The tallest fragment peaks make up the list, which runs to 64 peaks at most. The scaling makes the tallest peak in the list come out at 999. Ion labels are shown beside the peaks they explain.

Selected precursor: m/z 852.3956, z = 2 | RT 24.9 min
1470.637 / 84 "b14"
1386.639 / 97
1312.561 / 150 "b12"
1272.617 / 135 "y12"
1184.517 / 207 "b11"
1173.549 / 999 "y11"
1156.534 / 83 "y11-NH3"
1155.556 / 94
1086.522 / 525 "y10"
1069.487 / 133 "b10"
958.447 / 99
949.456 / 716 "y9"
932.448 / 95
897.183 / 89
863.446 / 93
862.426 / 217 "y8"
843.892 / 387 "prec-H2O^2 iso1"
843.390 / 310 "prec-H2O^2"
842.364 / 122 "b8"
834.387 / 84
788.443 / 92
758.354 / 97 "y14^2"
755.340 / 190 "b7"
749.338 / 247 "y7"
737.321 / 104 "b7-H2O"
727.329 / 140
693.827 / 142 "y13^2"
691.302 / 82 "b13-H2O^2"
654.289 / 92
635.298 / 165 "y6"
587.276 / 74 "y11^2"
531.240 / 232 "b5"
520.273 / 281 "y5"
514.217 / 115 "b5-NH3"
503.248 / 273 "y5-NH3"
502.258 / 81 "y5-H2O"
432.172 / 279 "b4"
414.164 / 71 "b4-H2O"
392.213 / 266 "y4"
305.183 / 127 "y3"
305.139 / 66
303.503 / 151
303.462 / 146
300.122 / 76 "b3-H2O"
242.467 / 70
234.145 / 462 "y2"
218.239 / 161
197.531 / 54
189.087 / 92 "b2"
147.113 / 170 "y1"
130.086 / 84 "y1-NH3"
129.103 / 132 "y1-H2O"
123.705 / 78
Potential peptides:
* TSENVSHSLNDQSASK | high, 99%
Mods: none
Formula: C67H110N22O30
Precursor error: +0.5 ppm
Intensity explained: 82%
Source protein: Probable protein phosphatase CG10417 (CG10417, Q7K4Q5)
Location: 587-602
Measured neutral mass: 1702.777 Da

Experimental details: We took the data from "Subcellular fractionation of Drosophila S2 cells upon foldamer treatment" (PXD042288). The specimen is from Drosophila melanogaster. The sample: material: cultured cells; medium: Schneider's Drosophila medium; time: 48 h. Digestion was done with trypsin. Precursors were fragmented using HCD; instrument: Q Exactive HF.